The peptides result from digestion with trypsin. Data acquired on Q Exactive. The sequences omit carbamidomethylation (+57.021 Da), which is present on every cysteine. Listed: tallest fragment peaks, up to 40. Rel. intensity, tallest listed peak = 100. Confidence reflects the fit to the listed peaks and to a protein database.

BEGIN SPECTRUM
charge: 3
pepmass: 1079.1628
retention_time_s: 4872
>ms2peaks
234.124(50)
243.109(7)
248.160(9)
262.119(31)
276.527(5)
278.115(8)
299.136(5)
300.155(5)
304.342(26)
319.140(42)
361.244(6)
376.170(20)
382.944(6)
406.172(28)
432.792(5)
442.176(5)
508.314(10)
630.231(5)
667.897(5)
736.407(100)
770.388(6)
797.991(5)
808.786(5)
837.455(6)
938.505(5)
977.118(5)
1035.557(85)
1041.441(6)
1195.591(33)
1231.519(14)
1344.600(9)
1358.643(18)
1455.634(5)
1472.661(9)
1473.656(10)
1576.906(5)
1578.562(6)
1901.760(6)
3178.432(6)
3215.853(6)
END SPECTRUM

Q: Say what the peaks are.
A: 234.124 = a(2), 243.109 = int NQ, 248.160 = y(2), 262.119 = b(2), 278.115 = int YN, 300.155 = int PTT, 319.140 = b(3), 361.244 = y(3), 376.170 = int PMF, 406.172 = int QYN, 508.314 = y(4), 736.407 = y(6), 837.455 = y(7), 938.505 = y(8), 1035.557 = y(9), 1195.591 = y(10), 1231.519 = b(11), 1344.600 = b(12), 1358.643 = y(11), 1455.634 = b(13)-NH3, 1472.661 = b(13), 1473.656 = b(13) isotope

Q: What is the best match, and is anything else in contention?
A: NFGLCTEHTGNLQYNQYCPTTPMFLTK (confidence 0.99)

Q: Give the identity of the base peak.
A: At m/z 736.407 the ion is y(6), which denotes the last 6 residues (PMFLTK), charge 1+.

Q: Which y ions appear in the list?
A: y2, y3, y4, y6, y7, y8, y9, y10 and y11.